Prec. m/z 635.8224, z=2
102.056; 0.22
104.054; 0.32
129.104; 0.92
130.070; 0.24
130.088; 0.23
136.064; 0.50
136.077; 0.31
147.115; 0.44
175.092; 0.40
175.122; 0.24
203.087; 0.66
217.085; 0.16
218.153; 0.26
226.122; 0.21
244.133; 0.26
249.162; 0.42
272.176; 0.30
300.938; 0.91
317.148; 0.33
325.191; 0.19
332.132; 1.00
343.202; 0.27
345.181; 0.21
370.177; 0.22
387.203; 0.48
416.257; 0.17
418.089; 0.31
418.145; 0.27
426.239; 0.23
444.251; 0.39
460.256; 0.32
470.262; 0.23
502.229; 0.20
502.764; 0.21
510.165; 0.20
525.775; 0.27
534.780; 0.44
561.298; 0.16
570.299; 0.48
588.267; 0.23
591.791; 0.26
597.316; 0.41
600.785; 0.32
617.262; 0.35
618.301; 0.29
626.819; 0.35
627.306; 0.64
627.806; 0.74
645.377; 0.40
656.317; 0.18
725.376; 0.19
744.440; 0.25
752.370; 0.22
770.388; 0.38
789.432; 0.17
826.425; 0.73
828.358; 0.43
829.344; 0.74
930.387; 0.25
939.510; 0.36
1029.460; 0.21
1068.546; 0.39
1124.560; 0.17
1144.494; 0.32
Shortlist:
- MAELTQHNQAK (confidence 99%)
Modifications: none; Formula: C52H87N17O18S; Precursor error: +13.1 ppm; Intensity explained: 46%; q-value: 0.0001; Protein's organism: Leuconostoc gelidum; Observed mass: 1269.630 Da; Order taken from the database: N8-Q9
Fragment matches:
| m/z | ion |
|---|---|
| 102.056 | immonium E |
| 104.054 | immonium M |
| 129.104 | y1-H2O |
| 130.088 | y1-NH3 |
| 147.115 | y1 |
| 175.092 | a2 |
| 203.087 | b2 |
| 218.153 | y2 |
| 332.132 | b3 |
| 460.256 | y4 |
| 470.262 | y8(2+) |
| 525.775 | y9-H2O(2+) |
| 534.780 | y9(2+) |
| 561.298 | y10-H2O(2+) |
| 570.299 | y10(2+) |
| 597.316 | y5 |
| 626.819 | precursor-H2O(2+) |
| 627.306 | precursor-NH3(2+) |
| 627.806 | precursor-NH3(2+) isotope |
| 656.317 | b6-H2O |
| 725.376 | y6 |
| 826.425 | y7 |
| 939.510 | y8 |
| 1068.546 | y9 |
Likely interfering peptide: KDVTPDNDDRP (2+), giving b2 244.133, y2 272.176, b3 343.202, y3 387.203, b4 444.251, y4 502.229, y7 828.358

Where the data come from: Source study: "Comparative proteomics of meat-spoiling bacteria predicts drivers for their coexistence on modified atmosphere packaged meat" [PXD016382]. The sample: material: bacterial cells; medium: meat simulation medium; time: exponential growth phase. Protein digestion was performed with trypsin. For these measurements the instrument was Q Exactive HF-X and fragmentation was done by HCD.